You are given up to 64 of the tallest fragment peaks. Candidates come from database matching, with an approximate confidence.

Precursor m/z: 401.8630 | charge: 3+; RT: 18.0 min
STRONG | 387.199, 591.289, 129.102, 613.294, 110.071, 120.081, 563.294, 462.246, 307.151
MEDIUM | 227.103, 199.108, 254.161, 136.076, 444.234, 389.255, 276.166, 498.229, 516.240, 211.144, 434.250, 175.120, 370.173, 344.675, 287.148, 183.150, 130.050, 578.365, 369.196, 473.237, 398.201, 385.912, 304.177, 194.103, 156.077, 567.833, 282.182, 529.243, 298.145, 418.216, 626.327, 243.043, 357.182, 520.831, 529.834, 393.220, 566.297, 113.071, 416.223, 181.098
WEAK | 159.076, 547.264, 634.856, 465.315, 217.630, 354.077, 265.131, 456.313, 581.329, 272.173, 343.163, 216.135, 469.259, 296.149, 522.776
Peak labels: 387.199 -> y3 +PRD, 194.103 -> y3^2, 516.240 -> y4 +E, 613.294 -> y5 +P, 307.151 -> y5^2, 304.177 -> b2 +FR, 462.246 -> b4 +GT, 591.289 -> b5 +E, 296.149 -> b5^2, 344.675 -> b6^2 +P, 370.173 -> y3-17, 498.229 -> y4-18, 298.145 -> y5-18^2, 287.148 -> b2-17, 444.234 -> b4-18, 434.250 -> a4, 563.294 -> a5, 159.076 -> int(GT), 199.108 -> int(EP-28), 227.103 -> int(EP), 254.161 -> int(PR), 120.081 -> immonium F
Peptide candidates: {"FRGTEPEPRD": "very strong"}
Modified residues: none; Calculated mass: 1202.5680 Da; Precursor error: -0.7 ppm; Bonds covered: 5 of 9; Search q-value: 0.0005; Source protein: 3-mercaptopyruvate sulfurtransferase (MPST, P25325); Species: Homo sapiens; Precursor neutral mass: 1202.567 Da

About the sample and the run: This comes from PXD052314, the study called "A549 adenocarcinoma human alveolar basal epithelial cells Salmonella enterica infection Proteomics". Species listed for the study: Escherichia coli and Homo sapiens. Recorded for this sample: strain: A549; material: cells. Data were acquired on peptides that had not been treated with a protease. Precursors were fragmented using HCD; instrument: Orbitrap Exploris 480.